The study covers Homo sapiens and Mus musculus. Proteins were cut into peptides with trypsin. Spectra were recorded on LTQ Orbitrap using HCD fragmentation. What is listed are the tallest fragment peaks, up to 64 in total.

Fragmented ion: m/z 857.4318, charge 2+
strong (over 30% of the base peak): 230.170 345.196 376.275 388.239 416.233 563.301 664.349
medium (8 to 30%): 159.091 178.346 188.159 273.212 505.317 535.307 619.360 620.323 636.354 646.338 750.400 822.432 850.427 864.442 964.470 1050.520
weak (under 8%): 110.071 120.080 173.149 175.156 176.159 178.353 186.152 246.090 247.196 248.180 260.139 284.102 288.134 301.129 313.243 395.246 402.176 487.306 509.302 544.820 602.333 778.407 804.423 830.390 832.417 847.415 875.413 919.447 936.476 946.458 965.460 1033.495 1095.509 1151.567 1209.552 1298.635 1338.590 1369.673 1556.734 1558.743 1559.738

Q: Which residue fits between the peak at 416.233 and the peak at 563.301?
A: Here the gap is 147.068, a match for phenylalanine (F) with its residue mass of 147.068.

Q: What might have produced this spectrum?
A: (+229.16)-DAFTWNMNEK(+229.16)
Certainty: 0.99

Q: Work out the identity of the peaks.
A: 376.275 (y1+), 505.317 (y2+), 619.360 (y3+), 750.400 (y4+), 864.442 (y5+), 1050.520 (y6+), 1151.567 (y7+), 1298.635 (y8+), 1369.673 (y9+), 345.196 (b1+), 416.233 (b2+), 563.301 (b3+), 664.349 (b4+), 850.427 (b5+), 964.470 (b6+), 1095.509 (b7+), 1209.552 (b8+), 1338.590 (b9+), 487.306 (y2-H2O+), 602.333 (y3-NH3+), 847.415 (y5-NH3+), 1033.495 (y6-NH3+), 646.338 (b4-H2O+), 832.417 (b5-H2O+), 946.458 (b6-H2O+), 388.239 (a2+), 535.307 (a3+), 636.354 (a4+), 822.432 (a5+), 936.476 (a6+), 246.090 (int. NM), 260.139 (int. TW-CO), 288.134 (int. TW), 301.129 (int. WN), 402.176 (int. TWN), 120.080 (Imm-F), 159.091 (Imm-W), 230.170 (tag ion)

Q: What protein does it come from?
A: SWI/SNF-related matrix-associated actin-dependent regulator of chromatin subfamily B member 1 (SMARCB1, Q12824, Homo sapiens), residues 202 to 211 (not unique: other genes encoding it, 1).

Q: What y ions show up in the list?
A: y1, y2, y3, y4, y5, y6, y7, y8 and y9.